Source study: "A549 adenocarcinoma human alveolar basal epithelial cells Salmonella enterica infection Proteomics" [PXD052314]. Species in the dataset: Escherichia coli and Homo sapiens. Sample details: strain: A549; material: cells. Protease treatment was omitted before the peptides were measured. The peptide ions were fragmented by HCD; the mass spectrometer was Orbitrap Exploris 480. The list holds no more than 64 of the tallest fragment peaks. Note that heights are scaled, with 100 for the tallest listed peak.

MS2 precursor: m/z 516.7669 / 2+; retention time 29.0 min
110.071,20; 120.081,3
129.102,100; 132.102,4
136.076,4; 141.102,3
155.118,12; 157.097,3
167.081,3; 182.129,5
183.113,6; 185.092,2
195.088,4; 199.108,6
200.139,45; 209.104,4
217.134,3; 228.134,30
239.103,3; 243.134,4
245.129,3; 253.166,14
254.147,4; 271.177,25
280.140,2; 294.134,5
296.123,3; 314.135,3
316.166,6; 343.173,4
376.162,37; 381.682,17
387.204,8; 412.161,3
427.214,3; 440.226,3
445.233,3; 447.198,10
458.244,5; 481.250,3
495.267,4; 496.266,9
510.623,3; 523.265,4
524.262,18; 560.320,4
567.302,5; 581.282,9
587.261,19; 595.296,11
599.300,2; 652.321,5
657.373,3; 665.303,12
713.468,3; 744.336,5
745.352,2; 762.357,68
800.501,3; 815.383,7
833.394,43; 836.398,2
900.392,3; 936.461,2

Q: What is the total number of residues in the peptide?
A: The peptide has 10 residues.

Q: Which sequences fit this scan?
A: AKAPFAAHGY
Certainty: 99%

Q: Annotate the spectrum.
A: 762.357 -> y7, 200.139 -> b2, 833.394 -> y8, 376.162 -> y3, 271.177 -> b3, 110.071 -> H immonium, 524.262 -> PFAAH internal, 381.682 -> y7^2+, 253.166 -> b3-H2O, 665.303 -> y6, 447.198 -> y4, 581.282 -> PFAAHG internal, 387.204 -> APFA internal, 183.113 -> b2-NH3, 316.166 -> APF internal, 182.129 -> b2-H2O, 254.147 -> b3-NH3, 195.088 -> HG internal, 136.076 -> Y immonium, 209.104 -> AH internal, 481.250 -> y9^2+, 120.081 -> F immonium, 657.373 -> b7, 217.134 -> PF-CO internal, 239.103 -> y2, 245.129 -> PF internal, 280.140 -> AAH internal

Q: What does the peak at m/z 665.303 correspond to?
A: The ion y6 accounts for m/z 665.303: the last 6 residues (FAAHGY), charge 1+.